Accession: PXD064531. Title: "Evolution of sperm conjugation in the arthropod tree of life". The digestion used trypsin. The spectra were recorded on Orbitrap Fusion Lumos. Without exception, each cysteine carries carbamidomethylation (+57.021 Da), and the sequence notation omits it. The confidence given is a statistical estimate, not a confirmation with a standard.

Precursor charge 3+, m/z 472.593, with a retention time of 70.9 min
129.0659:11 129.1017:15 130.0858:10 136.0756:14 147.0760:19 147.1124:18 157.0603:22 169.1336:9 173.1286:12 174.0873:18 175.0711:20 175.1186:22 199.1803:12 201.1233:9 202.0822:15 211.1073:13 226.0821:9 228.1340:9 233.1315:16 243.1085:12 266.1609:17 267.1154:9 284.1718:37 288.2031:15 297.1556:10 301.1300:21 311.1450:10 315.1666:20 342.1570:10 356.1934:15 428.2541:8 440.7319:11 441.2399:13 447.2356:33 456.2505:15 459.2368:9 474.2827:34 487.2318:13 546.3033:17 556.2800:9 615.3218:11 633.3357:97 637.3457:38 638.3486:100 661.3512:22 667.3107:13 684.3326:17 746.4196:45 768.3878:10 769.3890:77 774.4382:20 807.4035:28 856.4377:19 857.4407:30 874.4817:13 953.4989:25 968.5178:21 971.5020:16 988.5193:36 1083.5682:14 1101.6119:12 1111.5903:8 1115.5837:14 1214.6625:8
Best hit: NSLLNQLSVYHK
ID confidence: confident, 99%
Modified residues: none
Monoisotopic mass: 1414.7569 Da
Explained intensity: 39%
Cleavages seen: 10 of 11
From protein: Coiled-coil domain-containing protein 40 (g.30339, A0A1B6F188)
Position in protein: 556-567
Neutral mass: 1414.757 Da
Peak assignments: {"633.34": "y(5)", "746.42": "y(6)", "284.17": "y(2)", "988.52": "y(8)", "447.24": "y(3)", "315.17": "b(3)", "174.09": "a(2)", "147.11": "y(1)", "546.30": "y(4)", "266.16": "y(2)-H2O", "971.50": "y(8)-NH3", "129.10": "y(1)-H2O", "202.08": "b(2)", "356.19": "int LNQ", "1115.58": "b(10)-NH3", "136.08": "immonium Y", "487.23": "int SVYH", "874.48": "y(7)", "1101.61": "y(9)", "615.32": "y(5)-H2O", "130.09": "y(1)-NH3", "297.16": "b(3)-H2O", "428.25": "b(4)"}